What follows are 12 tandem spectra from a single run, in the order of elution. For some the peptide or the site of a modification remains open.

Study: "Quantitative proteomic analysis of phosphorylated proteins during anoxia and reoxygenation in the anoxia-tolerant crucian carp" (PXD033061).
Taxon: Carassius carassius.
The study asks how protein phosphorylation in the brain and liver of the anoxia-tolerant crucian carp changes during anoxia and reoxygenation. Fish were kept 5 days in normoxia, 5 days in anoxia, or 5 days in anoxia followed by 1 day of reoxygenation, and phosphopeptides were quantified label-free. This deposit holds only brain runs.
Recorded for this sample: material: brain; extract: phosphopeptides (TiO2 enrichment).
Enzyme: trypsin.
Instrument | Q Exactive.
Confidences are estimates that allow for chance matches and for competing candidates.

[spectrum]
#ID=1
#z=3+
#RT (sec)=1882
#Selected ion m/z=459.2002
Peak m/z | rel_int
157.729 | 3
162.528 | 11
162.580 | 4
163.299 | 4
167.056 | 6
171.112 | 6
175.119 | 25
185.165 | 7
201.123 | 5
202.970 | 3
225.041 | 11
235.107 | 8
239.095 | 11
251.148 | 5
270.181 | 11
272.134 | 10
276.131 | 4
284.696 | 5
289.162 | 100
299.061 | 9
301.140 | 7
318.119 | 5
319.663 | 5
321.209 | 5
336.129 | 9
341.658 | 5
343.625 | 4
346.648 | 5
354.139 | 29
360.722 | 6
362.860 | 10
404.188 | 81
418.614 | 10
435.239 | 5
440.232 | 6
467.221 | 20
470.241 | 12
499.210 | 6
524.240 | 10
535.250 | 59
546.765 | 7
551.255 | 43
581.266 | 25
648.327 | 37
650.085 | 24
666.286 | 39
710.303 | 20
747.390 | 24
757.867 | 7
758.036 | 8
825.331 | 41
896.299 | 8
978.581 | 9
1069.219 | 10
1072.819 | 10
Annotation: none made
Candidate sequences: no peptide assigned

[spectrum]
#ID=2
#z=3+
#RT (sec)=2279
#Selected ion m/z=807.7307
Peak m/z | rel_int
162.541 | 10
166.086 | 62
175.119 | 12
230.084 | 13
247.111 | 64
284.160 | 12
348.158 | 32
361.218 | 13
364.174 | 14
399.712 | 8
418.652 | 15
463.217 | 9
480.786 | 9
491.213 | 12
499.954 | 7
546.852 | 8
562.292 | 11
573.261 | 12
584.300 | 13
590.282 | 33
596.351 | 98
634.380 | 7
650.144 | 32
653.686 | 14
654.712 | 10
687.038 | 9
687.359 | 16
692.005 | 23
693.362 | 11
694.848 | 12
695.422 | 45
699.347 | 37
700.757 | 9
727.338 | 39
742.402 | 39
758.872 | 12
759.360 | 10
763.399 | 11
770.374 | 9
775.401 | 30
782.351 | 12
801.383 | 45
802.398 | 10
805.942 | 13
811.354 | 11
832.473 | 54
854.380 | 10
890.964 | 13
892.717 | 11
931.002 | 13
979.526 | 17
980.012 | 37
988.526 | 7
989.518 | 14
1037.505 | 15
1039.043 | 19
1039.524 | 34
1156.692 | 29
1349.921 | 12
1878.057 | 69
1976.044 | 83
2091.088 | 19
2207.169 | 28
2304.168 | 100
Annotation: 175.12 (y1+ +R), 596.35 (y5+), 695.42 (y6+ +V), 832.47 (y7+ +H), 480.79 (y8++ +K), 1156.69 (y10+ +PV), 1037.51 (y18++), 247.11 (b2+ +VM[+15.9949]), 348.16 (b3+ +T), 1976.04 (y18-H3PO4+), 988.53 (y18-H3PO4++), 1039.04 (y19-H3PO4++), 284.16 (b3-CH4SO+)
Candidate sequences: {"VM[+15.9949]TPVTSGKT[+79.9663]S[+79.9663]PVKHVPQPVR": "35%", "VM[+15.9949]TPVTS[+79.9663]GKTS[+79.9663]PVKHVPQPVR": "25%", "VM[+15.9949]TPVT[+79.9663]SGKTS[+79.9663]PVKHVPQPVR": "10%", "VM[+15.9949]TPVT[+79.9663]S[+79.9663]GKTSPVKHVPQPVR": "10%"}

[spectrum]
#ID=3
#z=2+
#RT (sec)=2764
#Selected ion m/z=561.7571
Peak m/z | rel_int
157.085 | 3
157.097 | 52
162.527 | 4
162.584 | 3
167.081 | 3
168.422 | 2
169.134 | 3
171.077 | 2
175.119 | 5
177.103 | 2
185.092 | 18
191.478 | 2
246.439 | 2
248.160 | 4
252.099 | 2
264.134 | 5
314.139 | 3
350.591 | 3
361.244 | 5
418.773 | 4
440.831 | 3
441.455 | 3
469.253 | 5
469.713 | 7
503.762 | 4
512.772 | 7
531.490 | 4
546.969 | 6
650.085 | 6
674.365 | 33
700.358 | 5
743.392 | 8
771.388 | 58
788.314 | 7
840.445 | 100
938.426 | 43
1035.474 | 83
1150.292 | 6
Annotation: 248.16 (y2+ +TK), 361.24 (y3+ +L), 674.37 (y6+ +PSE), 938.43 (y8+ +PS[+79.9663]), 469.71 (y8++), 1035.47 (y9+ +P), 185.09 (b2+ +SP), 743.39 (y7-H3PO4+), 840.45 (y8-H3PO4+), 469.25 (y9-H3PO4++), 167.08 (b2-H2O+), 264.13 (b3-H2O+), 157.10 (a2+), 512.77 (p-H3PO4++)
Candidate sequences: {"SPPS[+79.9663]PSELTK": "90%"}

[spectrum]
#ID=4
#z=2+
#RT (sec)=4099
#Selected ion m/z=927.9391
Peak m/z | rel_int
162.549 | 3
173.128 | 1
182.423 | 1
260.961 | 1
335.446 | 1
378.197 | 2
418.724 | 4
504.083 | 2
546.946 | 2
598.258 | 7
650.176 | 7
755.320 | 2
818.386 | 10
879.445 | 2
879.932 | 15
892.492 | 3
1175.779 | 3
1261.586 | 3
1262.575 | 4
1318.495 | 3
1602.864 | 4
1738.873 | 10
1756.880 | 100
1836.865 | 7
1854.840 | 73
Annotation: 378.20 (y4+), 818.39 (y8+), 1261.59 (y12+)
Candidate sequences: {"VT[+79.9663]VTLDEAKPDIDSGSK": "30%", "VTVT[+79.9663]LDEAKPDIDSGSK": "25%"}

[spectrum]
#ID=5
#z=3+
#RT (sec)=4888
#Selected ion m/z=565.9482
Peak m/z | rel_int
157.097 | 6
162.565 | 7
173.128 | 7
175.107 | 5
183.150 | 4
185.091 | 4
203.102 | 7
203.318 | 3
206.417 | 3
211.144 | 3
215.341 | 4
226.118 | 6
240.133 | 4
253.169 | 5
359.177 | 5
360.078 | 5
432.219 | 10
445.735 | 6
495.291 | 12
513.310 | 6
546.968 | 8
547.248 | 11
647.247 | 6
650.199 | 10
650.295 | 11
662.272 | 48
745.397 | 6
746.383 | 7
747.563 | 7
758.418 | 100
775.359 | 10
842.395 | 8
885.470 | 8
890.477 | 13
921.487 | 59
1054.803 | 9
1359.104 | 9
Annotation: none made
Candidate sequences: no reliable match

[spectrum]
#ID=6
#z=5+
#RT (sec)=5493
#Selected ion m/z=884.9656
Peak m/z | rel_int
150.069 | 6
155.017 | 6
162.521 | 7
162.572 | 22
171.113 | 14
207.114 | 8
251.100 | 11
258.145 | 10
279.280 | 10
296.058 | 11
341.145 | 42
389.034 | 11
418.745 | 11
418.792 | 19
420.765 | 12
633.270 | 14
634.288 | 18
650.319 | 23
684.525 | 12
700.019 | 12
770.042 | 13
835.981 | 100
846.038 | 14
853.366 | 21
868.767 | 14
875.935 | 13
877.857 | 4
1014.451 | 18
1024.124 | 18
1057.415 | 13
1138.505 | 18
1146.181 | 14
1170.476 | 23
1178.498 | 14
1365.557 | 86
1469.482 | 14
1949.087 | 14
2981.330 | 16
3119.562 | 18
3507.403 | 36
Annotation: none made
Candidate sequences: unassigned

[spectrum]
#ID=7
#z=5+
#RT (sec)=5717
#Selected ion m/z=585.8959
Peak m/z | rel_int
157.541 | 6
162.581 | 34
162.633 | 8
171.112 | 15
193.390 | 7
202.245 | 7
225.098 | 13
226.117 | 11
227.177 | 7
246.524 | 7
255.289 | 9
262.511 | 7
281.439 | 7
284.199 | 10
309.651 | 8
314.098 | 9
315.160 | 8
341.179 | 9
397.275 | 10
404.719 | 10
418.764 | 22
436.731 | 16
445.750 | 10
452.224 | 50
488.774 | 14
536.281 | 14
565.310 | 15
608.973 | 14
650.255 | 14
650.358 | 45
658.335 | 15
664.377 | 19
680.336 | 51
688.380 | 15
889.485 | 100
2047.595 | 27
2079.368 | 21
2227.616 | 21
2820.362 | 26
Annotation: none made
Candidate sequences: no peptide assigned

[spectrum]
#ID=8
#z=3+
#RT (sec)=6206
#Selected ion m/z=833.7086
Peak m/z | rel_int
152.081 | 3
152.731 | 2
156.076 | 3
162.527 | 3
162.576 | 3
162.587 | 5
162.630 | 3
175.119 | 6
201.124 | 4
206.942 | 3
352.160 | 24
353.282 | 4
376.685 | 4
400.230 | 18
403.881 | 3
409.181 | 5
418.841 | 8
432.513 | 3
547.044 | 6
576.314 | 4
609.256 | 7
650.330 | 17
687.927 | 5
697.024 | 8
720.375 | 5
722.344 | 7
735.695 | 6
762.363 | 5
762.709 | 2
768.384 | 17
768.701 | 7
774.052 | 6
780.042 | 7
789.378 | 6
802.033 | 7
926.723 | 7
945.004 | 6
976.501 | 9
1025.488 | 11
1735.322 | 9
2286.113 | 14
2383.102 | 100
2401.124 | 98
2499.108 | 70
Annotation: 175.12 (y1+ +R), 400.23 (y3+ +PQ), 352.16 (b3+ +VDH), 409.18 (b4+ +G), 609.26 (b6+ +AE), 722.34 (b7+ +I), 1025.49 (y19-H3PO4++), 2499.11 (p+)
Candidate sequences: {"VDHGAEIVM[+15.9949]EALRLS[+79.9663]GGTS[+79.9663]PQR": "60%", "VDHGAEIVM[+15.9949]EALRLSGGT[+79.9663]S[+79.9663]PQR": "25%", "VDHGAEIVM[+15.9949]EALRLS[+79.9663]GGT[+79.9663]SPQR": "5%"}

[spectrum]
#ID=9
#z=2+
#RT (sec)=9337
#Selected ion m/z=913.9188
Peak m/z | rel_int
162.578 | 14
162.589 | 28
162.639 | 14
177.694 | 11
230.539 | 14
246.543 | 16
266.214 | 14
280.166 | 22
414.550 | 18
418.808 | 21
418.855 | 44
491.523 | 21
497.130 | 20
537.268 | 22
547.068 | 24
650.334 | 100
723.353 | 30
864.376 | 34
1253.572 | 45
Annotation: 537.27 (y4+), 723.35 (y5+ +W), 1253.57 (y9+), 864.38 (y13++)
Candidate sequences: {"VPS[+79.9663]PIEC[+57.0215]LQWFSQR": "80%"}

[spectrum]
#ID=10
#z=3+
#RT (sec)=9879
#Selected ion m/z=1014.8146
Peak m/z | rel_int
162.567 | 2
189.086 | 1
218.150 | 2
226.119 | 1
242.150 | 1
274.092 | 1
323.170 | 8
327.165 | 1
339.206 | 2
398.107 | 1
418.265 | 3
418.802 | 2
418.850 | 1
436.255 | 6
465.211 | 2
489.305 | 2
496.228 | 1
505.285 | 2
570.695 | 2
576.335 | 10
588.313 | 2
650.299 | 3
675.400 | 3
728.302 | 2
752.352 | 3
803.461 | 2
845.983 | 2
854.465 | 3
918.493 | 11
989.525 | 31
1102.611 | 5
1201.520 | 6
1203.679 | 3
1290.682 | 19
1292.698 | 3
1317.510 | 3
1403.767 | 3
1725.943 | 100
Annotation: none made
Candidate sequences: no confident match

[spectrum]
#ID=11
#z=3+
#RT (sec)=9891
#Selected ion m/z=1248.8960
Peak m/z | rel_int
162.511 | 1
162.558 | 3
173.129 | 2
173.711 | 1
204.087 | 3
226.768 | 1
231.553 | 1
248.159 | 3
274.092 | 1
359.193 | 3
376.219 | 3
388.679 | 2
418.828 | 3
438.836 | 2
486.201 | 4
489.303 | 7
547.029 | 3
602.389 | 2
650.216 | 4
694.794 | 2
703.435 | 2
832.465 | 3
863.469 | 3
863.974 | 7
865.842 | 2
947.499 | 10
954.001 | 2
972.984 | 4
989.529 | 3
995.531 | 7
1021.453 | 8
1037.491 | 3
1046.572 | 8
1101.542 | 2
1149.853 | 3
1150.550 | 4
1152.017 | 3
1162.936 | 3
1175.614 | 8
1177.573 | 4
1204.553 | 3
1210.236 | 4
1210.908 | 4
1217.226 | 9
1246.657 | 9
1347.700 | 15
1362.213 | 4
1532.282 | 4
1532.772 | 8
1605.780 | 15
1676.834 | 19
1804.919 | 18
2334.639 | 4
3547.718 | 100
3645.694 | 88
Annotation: 248.16 (y2+ +TK), 376.22 (y3+ +Q), 489.30 (y4+ +L), 602.39 (y5+ +L), 703.44 (y6+ +T), 832.47 (y7+ +E), 947.50 (y8+ +D), 1046.57 (y9+ +V), 1175.61 (y10+ +E), 1246.66 (y11+ +A), 1347.70 (y12+ +T), 1605.78 (y14+ +EE), 1676.83 (y15+ +A), 1804.92 (y16+ +K), 1532.28 (y27++), 359.19 (y3-NH3+), 1021.45 (b18-H3PO4++), 1532.77 (y27++ M+1)
Candidate sequences: {"S[+79.9663]LM[+15.9949]SS[+79.9663]PEDLTKDFEALKAEETAEVDETLLQTK": "40%", "SLM[+15.9949]S[+79.9663]S[+79.9663]PEDLTKDFEALKAEETAEVDETLLQTK": "25%", "S[+79.9663]LM[+15.9949]S[+79.9663]SPEDLTKDFEALKAEETAEVDETLLQTK": "10%", "SLM[+15.9949]SS[+79.9663]PEDLT[+79.9663]KDFEALKAEETAEVDETLLQTK": "5%"}

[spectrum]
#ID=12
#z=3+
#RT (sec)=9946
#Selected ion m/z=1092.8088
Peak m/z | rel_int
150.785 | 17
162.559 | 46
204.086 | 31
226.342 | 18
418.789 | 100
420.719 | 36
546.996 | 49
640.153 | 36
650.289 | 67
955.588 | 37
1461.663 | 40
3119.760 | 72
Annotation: 650.29 (y5+)
Candidate sequences: {"RSMSLKVHS[+79.9663]LQHS[+79.9663]GEKPFQC[+57.0215]EVC[+57.0215]SER": "10%", "RSMS[+79.9663]LKVHS[+79.9663]LQHSGEKPFQC[+57.0215]EVC[+57.0215]SER": "10%", "RSMS[+79.9663]LKVHSLQHS[+79.9663]GEKPFQC[+57.0215]EVC[+57.0215]SER": "10%", "RS[+79.9663]MS[+79.9663]LKVHSLQHSGEKPFQC[+57.0215]EVC[+57.0215]SER": "10%"}